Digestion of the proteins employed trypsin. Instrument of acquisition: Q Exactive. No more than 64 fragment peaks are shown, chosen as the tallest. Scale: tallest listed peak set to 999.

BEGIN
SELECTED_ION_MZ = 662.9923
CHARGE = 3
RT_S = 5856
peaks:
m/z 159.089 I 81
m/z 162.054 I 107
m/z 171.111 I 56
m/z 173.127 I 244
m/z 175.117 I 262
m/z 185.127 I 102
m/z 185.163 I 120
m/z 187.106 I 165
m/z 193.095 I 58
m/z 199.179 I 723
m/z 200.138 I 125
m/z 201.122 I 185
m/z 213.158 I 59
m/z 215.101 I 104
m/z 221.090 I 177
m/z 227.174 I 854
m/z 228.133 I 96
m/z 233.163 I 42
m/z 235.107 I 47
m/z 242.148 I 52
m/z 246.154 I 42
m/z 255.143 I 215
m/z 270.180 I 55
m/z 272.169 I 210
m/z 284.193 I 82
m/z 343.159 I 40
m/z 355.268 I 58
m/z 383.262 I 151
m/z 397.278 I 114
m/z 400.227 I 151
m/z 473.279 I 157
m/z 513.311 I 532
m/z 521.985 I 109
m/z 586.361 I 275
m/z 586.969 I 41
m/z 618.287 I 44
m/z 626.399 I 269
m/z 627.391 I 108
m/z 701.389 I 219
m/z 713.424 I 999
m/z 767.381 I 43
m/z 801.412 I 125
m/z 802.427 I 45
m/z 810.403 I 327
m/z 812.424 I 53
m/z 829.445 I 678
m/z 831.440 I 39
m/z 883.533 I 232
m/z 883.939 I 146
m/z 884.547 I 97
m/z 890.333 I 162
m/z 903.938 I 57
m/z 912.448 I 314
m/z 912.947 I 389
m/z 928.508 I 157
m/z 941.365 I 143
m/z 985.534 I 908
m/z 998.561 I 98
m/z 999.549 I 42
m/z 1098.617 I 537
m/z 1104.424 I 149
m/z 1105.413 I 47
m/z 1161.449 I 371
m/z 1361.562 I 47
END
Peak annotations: none made
Ranked matches: not identified
Precursor neutral mass: 1985.955 Da